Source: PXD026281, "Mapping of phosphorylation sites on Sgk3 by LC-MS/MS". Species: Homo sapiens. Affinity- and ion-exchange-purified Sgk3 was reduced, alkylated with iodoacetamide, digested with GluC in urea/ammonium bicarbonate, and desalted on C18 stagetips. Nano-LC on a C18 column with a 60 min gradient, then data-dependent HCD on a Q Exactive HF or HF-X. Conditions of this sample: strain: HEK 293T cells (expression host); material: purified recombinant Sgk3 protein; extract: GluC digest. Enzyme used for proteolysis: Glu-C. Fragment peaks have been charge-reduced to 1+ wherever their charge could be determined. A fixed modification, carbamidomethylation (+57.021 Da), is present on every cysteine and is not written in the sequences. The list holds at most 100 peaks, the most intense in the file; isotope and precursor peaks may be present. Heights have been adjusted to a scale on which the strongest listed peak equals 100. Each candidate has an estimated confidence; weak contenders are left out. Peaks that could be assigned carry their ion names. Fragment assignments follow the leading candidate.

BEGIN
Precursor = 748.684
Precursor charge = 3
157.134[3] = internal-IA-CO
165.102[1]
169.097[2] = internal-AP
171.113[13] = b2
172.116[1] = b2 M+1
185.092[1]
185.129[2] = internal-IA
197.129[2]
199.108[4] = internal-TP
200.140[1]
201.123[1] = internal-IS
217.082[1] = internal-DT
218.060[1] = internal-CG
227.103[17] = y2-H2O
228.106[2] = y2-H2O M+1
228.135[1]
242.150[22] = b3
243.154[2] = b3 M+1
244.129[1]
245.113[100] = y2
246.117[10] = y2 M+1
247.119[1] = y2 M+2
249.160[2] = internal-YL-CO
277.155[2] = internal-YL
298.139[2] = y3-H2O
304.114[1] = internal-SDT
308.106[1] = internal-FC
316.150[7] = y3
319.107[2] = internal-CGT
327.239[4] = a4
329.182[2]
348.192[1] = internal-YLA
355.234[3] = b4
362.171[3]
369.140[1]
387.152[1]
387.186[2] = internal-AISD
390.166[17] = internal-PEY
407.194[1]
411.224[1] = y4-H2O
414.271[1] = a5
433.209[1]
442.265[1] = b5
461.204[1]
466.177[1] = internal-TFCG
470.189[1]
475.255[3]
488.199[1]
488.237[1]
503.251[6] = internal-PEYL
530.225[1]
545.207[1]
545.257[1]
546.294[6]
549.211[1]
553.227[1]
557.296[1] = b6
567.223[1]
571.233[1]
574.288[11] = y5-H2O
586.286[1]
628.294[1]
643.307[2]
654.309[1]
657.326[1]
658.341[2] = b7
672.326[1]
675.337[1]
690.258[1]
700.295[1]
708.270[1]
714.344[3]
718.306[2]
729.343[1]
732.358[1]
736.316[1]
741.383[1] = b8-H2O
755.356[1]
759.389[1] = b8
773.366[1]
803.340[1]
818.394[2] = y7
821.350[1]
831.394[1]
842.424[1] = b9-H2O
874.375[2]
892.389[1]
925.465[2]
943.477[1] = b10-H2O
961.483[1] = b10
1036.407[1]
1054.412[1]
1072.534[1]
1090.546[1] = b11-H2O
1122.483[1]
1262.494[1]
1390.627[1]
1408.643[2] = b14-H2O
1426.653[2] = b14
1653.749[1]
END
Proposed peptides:
* GIAISDTTTTFCGTPEYLAPE (confidence 0.90)
Bond coverage: 11 of 20
Protein: Serine/threonine-protein kinase Sgk3 (SGK3, Q96BR1)
Protein positions: 311-331
Taxon: Homo sapiens
Measured neutral mass: 2243.030 Da